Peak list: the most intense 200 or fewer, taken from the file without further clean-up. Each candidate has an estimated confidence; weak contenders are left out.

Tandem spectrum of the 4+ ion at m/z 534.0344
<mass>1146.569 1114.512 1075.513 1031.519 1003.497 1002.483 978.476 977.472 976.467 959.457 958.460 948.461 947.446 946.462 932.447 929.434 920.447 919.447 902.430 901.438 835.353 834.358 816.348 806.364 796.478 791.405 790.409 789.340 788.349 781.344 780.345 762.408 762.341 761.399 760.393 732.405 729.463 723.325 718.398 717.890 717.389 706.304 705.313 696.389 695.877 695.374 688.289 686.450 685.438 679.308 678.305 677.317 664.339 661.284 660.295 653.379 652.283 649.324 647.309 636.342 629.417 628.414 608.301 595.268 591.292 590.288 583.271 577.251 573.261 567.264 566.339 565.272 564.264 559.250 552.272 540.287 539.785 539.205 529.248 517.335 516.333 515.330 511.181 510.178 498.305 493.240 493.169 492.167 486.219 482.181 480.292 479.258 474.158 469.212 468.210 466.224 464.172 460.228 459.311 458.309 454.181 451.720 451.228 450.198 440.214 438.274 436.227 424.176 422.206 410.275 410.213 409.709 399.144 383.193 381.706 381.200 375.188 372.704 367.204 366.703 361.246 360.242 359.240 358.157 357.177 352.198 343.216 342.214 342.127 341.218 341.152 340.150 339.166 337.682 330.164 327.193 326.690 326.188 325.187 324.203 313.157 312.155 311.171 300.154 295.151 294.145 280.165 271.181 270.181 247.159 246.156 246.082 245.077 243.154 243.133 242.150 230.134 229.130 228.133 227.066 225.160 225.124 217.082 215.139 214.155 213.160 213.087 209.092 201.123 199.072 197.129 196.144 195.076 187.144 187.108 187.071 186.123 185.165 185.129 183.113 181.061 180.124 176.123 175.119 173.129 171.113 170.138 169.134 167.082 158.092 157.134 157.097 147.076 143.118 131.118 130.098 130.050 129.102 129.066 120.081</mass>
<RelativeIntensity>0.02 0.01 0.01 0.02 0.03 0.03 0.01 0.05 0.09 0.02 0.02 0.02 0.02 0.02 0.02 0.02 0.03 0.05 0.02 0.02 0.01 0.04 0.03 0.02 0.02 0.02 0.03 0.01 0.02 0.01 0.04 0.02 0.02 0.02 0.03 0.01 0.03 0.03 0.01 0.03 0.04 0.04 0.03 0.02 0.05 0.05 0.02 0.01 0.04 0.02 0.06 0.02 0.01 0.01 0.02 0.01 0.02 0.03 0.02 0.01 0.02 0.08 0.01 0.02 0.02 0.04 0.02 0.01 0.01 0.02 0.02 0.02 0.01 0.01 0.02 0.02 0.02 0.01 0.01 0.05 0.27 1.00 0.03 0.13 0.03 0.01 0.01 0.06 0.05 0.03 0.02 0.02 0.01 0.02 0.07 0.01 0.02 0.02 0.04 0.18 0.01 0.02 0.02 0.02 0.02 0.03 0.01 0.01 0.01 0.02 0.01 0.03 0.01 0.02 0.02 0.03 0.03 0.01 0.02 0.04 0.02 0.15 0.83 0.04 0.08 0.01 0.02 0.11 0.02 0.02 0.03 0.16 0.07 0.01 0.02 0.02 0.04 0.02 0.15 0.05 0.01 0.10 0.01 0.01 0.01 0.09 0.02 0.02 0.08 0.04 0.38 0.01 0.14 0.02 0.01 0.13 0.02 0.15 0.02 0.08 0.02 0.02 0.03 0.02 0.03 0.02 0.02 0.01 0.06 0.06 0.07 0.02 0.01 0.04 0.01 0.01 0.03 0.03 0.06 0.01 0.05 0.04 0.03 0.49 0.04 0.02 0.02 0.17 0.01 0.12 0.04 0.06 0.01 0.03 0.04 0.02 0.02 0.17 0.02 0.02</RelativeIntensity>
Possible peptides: none found
Precursor neutral mass: 2132.108 Da

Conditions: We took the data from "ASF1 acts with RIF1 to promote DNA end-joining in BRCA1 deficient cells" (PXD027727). This one is from Homo sapiens. Recorded for this sample: strain: HEK293T; material: cells; genotype: overexpression of SFB-tagged ASF1B; treatment: bait: SFB-ASF1B; extract: tandem affinity purification. The enzyme used for digestion was trypsin. Spectra were acquired by HCD fragmentation; the instrument was Q Exactive HF.